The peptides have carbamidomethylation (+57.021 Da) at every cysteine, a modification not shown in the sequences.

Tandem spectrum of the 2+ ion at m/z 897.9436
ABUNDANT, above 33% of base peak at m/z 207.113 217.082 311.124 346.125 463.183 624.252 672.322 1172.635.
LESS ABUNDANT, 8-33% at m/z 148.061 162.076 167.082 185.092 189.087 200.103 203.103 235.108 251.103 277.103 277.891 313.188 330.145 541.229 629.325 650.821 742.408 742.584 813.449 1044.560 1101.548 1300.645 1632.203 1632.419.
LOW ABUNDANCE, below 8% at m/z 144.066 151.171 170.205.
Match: SEEVNIKTAEAQLAYE
Match probability: 90%
Elemental formula: C77H123N19O30 | Theoretical neutral mass: 1793.8683 Da | Error: +2.4 ppm | Explained intensity: 35% | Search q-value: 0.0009 | Protein match: Flotillin-2 (Flot2, Q60634) | Measured neutral mass: 1793.873 Da | Order not fixed by the main ion series: S1-E2, V4-I6, K7-E10, A11-Q12, L13-A14
Fragment annotation: 148.06 = y1, 189.09 = a2, 217.08 = b2, 311.12 = y2, 313.19 = internal AQL, 346.13 = b3, 541.23 = b5-H2O, 650.82 = b12++, 672.32 = b6, 1101.55 = b10, 1300.65 = b12

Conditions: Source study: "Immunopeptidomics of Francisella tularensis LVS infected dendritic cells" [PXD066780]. Proteolytic digestion was not part of the sample preparation. The spectra were recorded on Q Exactive.